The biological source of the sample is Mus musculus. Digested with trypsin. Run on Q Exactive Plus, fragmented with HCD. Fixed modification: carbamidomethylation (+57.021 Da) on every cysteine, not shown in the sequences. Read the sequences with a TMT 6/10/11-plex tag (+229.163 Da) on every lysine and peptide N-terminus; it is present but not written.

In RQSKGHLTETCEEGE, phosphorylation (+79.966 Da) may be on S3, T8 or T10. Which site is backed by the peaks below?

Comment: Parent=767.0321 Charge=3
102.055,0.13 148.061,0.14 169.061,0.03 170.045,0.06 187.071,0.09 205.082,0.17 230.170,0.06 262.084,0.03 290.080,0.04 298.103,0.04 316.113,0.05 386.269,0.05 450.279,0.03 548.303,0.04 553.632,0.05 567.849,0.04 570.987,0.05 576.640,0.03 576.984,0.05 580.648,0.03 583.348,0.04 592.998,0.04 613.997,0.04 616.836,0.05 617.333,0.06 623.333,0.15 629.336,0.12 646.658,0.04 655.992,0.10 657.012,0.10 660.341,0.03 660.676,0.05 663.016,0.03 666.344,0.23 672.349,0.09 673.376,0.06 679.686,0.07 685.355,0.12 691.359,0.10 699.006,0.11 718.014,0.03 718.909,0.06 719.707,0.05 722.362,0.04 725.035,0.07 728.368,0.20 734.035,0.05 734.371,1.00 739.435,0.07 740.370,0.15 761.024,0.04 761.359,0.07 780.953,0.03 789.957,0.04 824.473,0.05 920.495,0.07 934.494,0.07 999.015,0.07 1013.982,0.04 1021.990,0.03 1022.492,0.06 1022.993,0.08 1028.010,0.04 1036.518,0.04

b5²⁺ at 548.303, b6²⁺ at 616.836 and b7²⁺ at 673.376 can be matched with the modification on S3, but not with it on T8. Ion(s) b5²⁺ at 548.303, b6²⁺ at 616.836 and b7²⁺ at 673.376: match for S3, no match for T10. The site is S3, that is, RQS[+79.9663]KGHLTETCEEGE.

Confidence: almost certain, 99%
Explained peaks: 102.055 is immonium E; 148.061 is y1; 187.071 is y2-H2O; 205.082 is y2; 230.170 is whole tag; 316.113 is y3-H2O; 386.269 is b1; 548.303 is b5²⁺; 567.849 is b6-H3PO4²⁺; 583.348 is b3-H3PO4; 616.836 is b6²⁺; 617.333 is b6²⁺ isotope; 673.376 is b7²⁺; 734.371 is prec-H3PO4³⁺; 739.435 is b9-H3PO4²⁺; 761.024 is prec-H2O³⁺; 761.359 is prec-NH3³⁺; 789.957 is b10-H3PO4²⁺; 934.494 is b12-H3PO4²⁺; 999.015 is b13-H3PO4²⁺